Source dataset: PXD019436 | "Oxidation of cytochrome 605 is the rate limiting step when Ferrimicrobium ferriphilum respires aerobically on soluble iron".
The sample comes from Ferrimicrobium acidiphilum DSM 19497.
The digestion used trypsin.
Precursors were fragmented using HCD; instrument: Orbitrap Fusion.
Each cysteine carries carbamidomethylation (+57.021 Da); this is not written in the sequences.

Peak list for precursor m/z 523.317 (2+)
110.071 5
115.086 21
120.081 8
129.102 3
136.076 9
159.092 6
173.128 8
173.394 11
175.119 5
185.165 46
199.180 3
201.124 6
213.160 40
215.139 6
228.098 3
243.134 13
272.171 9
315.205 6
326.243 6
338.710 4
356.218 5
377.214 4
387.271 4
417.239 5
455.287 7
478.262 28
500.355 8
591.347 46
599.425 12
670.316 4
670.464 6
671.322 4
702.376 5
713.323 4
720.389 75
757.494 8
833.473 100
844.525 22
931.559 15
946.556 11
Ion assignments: 175.119 is y(1), 185.165 is a(2), 213.160 is b(2), 215.139 is internal-IT, 243.134 is internal-IE, 326.243 is b(3), 356.218 is internal-LIE, 377.214 is y(3), 417.239 is y(7)++, 455.287 is b(4), 478.262 is y(4), 591.347 is y(5), 702.376 is y(6)-H2O, 720.389 is y(6), 833.473 is y(7), 946.556 is y(8)
Match: VLIEITTTR (prob. 0.99)
Modifications: none
Elemental formula: C46H84N12O15
Share of listed intensity explained: 68%
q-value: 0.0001
Source protein: Putative pyridoxine/pyridoxamine 5'-phosphate oxidase (FEAC_14670, A0A0D8FV59)
Position in protein: 121-129
Observed mass: 1044.619 Da
Further peaks fit a co-eluting peptide: LSSSAVLVIR, 2+, precursor 522.82. Ions: 201.124 is b(2), 387.271 is y(3), 500.355 is y(4), 599.425 is y(5), 670.464 is y(6), 757.494 is y(7), 844.525 is y(8), 931.559 is y(9)